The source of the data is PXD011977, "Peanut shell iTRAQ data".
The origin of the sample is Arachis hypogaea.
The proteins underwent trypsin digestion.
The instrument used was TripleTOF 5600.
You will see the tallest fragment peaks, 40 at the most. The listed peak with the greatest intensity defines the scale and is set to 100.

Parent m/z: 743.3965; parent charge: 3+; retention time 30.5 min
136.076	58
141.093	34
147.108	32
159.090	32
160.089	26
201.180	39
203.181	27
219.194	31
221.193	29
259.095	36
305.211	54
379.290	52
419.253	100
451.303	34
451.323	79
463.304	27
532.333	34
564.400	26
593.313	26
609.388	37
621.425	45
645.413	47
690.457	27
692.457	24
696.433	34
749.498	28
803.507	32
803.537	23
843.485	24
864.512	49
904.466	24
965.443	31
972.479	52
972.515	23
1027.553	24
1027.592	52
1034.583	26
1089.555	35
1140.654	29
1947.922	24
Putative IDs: {"[iTRAQ8plex]-NPSWNSVLYNGAGK[iTRAQ8plex]I": "90%"}
PTMs: an iTRAQ 8-plex tag on the N-terminus and an iTRAQ 8-plex tag on K14; Monoisotopic mass: 2227.2211 Da; Share of listed intensity explained: 29%
Fragment ions:
136.076	58 <imm. Y>
141.093	34 <?>
147.108	32 <?>
159.090	32 <imm. W>
160.089	26 <?>
201.180	39 <?>
203.181	27 <?>
219.194	31 <?>
221.193	29 <?>
259.095	36 <?>
305.211	54 <cleaved tag>
379.290	52 <?>
419.253	100 <b1>
451.303	34 <?>
451.323	79 <?>
463.304	27 <?>
532.333	34 <?>
564.400	26 <y2>
593.313	26 <?>
609.388	37 <?>
621.425	45 <y3>
645.413	47 <?>
690.457	27 <?>
692.457	24 <y4>
696.433	34 <?>
749.498	28 <?>
803.507	32 <?>
803.537	23 <?>
843.485	24 <?>
864.512	49 <?>
904.466	24 <?>
965.443	31 <?>
972.479	52 <b6-H2O>
972.515	23 <?>
1027.553	24 <?>
1027.592	52 <?>
1034.583	26 <?>
1089.555	35 <b7>
1140.654	29 <?>
1947.922	24 <?>